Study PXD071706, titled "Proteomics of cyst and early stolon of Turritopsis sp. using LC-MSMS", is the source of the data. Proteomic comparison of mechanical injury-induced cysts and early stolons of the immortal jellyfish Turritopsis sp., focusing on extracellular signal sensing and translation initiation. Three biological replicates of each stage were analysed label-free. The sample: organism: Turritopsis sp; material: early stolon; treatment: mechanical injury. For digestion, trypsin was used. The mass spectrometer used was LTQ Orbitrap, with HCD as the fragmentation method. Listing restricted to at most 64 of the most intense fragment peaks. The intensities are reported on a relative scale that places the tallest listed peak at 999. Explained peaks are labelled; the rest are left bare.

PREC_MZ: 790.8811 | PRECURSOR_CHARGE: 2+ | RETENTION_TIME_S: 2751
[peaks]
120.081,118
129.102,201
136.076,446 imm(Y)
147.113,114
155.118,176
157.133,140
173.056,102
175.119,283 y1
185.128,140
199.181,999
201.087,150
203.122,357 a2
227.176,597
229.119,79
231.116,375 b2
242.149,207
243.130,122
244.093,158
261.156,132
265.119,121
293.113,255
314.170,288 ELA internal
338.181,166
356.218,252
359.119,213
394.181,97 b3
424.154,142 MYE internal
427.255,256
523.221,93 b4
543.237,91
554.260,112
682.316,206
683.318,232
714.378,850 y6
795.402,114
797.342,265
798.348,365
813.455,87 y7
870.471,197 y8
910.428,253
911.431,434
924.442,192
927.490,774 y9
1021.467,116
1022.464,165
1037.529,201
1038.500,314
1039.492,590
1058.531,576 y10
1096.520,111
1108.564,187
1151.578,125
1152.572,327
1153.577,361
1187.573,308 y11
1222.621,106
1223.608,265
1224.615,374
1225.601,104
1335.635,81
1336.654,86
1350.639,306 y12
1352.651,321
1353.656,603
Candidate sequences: {"VMYEMGGVPEELAR": "near certain"}
Chemical formula: C68H109N17O22S2
Mass error: +6.4 ppm
Intensity explained: 31%
Cleavages seen: 8 of 13
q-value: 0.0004
Stretches of unproven order: V1-M2, P9-A13
Likely interfering peptide: LIEALQLDQSEYR, 2+, precursor 789.42. Ions: b2 227.176, y2 338.181, b3 356.218, b4 427.255, y4 554.260, y5 682.316, y6 797.342, y7 910.428